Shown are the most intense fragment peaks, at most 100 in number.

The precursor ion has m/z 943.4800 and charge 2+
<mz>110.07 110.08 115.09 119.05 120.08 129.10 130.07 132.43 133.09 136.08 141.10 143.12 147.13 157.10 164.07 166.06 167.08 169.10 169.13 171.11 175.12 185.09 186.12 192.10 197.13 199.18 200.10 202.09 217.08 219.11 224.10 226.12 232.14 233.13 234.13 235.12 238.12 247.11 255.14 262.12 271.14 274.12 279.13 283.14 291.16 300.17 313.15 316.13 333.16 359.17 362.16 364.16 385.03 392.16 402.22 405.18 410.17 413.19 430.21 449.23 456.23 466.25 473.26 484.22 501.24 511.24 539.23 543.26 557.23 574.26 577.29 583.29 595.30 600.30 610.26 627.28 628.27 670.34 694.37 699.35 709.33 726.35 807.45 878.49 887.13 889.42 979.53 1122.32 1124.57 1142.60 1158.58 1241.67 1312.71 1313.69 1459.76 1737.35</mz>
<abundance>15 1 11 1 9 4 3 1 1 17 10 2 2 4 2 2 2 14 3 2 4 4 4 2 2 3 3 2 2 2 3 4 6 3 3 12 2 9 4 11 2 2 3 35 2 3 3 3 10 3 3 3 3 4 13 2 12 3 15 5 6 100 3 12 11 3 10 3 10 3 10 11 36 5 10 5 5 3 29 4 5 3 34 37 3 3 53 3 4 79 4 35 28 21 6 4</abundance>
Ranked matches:
1) GSPANFAVYTALVEPHGR - 0.99
Formula: C85H128N24O25
Theoretical neutral mass: 1884.9482 Da
Share of listed intensity explained: 73%
Bonds covered: 13 of 17
Protein: Serine hydroxymethyltransferase, cytosolic (SHMT1, P34896)
Protein positions: 120-137
Measured neutral mass: 1884.945 Da
What each peak is: immonium H 110.07, immonium F 120.08, immonium Y 136.08, int(PA-CO) 141.10, int(AV-CO) 143.12, int(SP-CO) 157.10, int(SP-H2O) 167.08, int(PA) 169.10, int(AV) 171.11, y1 175.12, int(SP) 185.09, int(FA) 219.11, b3-H2O 224.10, y2 232.14, int(NF-CO) 234.13, int(PH) 235.12, int(NF) 262.12, int(PAN) 283.14, b4 313.15, int(ANF) 333.16, int(EPH) 364.16, b5-NH3 410.17, int(PANF) 430.21, y4-NH3 449.23, y4 466.25, b6-NH3 557.23, b6 574.26, y5-H2O 577.29, y5 595.30, b7-NH3 628.27, y6 694.37, b8-H2O 726.35, y7 807.45, y8 878.49, b9-H2O 889.42, y9 979.53, y10 1142.60, y11 1241.67, y12 1312.71, y13 1459.76

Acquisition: This one is from Homo sapiens. Fragmented by HCD.